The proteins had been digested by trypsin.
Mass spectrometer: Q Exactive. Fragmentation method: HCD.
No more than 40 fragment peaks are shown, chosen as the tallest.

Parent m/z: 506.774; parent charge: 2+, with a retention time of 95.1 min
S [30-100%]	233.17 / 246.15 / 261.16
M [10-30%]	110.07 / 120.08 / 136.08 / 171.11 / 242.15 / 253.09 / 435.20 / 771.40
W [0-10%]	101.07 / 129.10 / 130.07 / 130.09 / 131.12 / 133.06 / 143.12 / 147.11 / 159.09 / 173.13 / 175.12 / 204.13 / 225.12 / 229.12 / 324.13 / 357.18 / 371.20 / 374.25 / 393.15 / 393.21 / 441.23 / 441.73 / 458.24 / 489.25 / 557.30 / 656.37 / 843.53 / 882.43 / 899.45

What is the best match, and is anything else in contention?
LQDVVSHSK
Reliability: 99%
Other possibilities: none

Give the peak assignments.
110.07 imm H; 771.40 y7; 242.15 b2; 458.24 y4; 147.11 y1; 129.10 y1-H2O; 557.30 y5; 441.23 y8-H2O++; 225.12 b2-NH3; 656.37 y6; 357.18 b3; 101.07 imm Q; 130.09 y1-NH3; 882.43 y8-NH3; 899.45 y8; 371.20 y3